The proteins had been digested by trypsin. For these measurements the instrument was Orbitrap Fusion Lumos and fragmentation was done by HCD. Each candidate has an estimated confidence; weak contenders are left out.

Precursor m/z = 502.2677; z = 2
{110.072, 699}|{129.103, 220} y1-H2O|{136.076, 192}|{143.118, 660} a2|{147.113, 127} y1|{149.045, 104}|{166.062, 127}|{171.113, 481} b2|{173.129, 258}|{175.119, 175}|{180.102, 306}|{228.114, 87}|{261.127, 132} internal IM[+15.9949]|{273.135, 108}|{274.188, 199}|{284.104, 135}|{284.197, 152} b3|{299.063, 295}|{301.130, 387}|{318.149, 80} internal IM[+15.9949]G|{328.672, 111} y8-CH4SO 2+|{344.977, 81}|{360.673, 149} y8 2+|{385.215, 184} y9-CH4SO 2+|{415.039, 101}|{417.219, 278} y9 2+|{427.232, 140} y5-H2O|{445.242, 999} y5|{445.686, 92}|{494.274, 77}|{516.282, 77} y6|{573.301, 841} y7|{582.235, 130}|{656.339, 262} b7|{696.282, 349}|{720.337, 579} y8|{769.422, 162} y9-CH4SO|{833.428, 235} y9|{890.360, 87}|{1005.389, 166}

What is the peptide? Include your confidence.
{"AVIM[+15.9949]GAPGSGK": "99%"}

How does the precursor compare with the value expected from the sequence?
The computed m/z is 502.2657; the error is therefore +4.0 ppm.

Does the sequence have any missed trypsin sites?
No missed cleavages.

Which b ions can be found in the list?
b2, b3 and b7.